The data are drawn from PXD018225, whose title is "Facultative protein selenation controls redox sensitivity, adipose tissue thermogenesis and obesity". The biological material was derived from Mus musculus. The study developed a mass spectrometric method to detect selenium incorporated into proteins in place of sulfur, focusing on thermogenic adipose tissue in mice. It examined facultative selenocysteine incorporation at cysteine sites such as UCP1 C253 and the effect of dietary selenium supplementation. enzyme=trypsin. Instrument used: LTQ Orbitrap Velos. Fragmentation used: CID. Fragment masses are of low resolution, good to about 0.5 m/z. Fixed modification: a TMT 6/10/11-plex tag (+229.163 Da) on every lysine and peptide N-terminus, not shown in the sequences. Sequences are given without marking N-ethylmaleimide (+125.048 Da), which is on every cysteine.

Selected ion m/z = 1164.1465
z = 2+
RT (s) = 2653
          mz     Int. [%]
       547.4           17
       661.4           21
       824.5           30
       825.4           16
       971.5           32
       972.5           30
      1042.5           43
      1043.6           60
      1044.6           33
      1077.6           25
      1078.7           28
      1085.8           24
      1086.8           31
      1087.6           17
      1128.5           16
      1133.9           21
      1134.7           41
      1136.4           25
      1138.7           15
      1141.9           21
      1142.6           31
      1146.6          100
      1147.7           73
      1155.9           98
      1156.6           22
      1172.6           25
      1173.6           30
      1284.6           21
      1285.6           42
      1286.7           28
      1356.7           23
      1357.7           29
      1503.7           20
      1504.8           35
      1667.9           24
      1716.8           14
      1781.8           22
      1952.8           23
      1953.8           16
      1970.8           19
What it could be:
* RLITNSEEIAFYNGNK, 0.90
Chemical formula: C98[13C]8H169N25[15N]2O31
Theoretical neutral mass: 2326.2687 Da
Share of listed intensity explained: 33%
From protein: ATP-binding cassette sub-family D member 3 (Abcd3, P55096)
Protein positions: 271-286
Termini: one end was not made by the enzyme
Ions assigned:
- y3+, 547.4
- y4+, 661.4
- y5+, 824.5
- y5+ 13C, 825.4
- y6+, 971.5
- y7+, 1042.5
- b7+, 1043.6
- b7+ 13C, 1044.6
- b8+, 1172.6
- y9+, 1284.6
- b9+, 1285.6
- b9+ 13C, 1286.7
- b10+, 1356.7
- b11+, 1503.7